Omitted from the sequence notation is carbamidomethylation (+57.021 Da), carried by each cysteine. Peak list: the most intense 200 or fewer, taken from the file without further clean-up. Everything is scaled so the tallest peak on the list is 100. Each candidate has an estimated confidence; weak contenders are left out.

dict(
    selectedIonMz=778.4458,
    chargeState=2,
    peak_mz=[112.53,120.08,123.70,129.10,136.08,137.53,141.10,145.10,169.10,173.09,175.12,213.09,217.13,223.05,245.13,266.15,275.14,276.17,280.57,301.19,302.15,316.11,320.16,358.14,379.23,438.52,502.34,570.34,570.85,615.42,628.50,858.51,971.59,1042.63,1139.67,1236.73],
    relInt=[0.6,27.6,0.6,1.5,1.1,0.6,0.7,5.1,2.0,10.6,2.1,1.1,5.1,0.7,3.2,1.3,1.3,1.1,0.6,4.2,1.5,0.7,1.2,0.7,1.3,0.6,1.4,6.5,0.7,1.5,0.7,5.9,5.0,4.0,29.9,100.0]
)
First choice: TAFPPALNEILITR - very high, 99%
PTMs: none
Calculated monoisotopic mass: 1554.8770 Da
Backbone bonds with an ion: 10 of 13
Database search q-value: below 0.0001
From protein: NAD kinase (nadK, A0A060HKV2)
Protein's organism: Nitrososphaera viennensis
Measured neutral mass: 1554.877 Da
Labelled peaks:
120.08 imm F
141.10 int. PA-CO
145.10 a(2)
169.10 int. PA
173.09 b(2)
175.12 y(1)
217.13 int. FP-CO
245.13 int. FP
266.15 int. PPA
276.17 y(2)
302.15 b(3)-H2O
320.16 b(3)
379.23 int. PPAL
502.34 y(4)
570.34 y(10)++
615.42 y(5)
858.51 y(7)
971.59 y(8)
1042.63 y(9)
1139.67 y(10)
1236.73 y(11)

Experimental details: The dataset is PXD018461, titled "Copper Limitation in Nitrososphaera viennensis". Organism(s): Nitrososphaera viennensis EN76. Sample details: strain: EN76; material: cells; treatment: copper limitation (TETA chelator); time: 13 days; extract: TRIzol protein extract. The sample was digested using trypsin. Which instrument? Q Exactive Plus. The software merged each recognised isotope cluster into one peak at charge 1.